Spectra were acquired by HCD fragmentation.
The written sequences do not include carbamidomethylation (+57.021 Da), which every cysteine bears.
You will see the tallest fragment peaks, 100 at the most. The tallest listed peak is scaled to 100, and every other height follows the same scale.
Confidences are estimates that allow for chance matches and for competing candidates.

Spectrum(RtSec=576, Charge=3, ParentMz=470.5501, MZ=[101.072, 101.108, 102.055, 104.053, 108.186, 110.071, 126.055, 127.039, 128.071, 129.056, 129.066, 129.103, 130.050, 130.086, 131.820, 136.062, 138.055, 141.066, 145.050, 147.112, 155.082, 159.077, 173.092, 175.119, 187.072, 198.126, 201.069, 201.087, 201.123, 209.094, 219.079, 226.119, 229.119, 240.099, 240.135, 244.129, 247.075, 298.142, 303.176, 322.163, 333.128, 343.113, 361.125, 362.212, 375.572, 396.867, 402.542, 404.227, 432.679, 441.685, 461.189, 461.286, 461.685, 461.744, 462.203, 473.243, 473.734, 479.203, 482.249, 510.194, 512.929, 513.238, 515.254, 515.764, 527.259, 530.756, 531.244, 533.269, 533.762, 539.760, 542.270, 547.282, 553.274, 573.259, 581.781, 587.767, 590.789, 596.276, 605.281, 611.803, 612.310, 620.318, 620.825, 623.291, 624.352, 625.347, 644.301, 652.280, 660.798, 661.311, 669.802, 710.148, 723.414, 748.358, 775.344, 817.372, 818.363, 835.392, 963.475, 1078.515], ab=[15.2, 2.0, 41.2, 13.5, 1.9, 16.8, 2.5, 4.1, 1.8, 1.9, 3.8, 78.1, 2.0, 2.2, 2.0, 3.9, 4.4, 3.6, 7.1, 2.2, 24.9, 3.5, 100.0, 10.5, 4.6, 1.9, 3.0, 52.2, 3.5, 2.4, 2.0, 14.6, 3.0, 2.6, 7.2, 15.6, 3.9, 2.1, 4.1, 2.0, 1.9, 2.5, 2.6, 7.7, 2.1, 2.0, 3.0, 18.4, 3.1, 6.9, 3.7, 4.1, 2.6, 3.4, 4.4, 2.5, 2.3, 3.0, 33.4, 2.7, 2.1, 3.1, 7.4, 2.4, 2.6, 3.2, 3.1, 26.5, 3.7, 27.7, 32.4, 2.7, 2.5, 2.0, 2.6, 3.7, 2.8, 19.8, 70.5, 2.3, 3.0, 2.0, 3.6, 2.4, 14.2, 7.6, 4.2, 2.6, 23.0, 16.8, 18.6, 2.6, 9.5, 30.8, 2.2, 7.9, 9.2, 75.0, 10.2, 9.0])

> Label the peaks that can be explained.
175.119 = y(1) +R, 303.176 = y(2) +Q, 404.227 = y(3) +T, 533.269 = y(4) +E, 748.358 = y(6) +SQ, 835.392 = y(7) +S, 482.249 = y(8)^2 +K, 1078.515 = y(9) +D, 539.760 = y(9)^2, 605.281 = y(10)^2 +M, 669.802 = y(11)^2 +E, 201.087 = b(2) +AE, 515.254 = y(4)-18, 644.301 = y(5)-17, 322.163 = y(5)-18^2, 818.363 = y(7)-17, 473.243 = y(8)-18^2, 473.734 = y(8)-17^2, 530.756 = y(9)-18^2, 531.244 = y(9)-17^2, 596.276 = y(10)-18^2, 660.798 = y(11)-18^2, 173.092 = a(2), 219.079 = int. MD-28, 244.129 = int. DK, 247.075 = int. MD, 462.203 = int. MDKS, 101.072 = Q immonium, 101.108 = K immonium, 102.055 = E immonium, 104.053 = M immonium

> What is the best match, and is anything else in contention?
AEMDKSSQETQR
P(correct): 99%
Close rivals: none close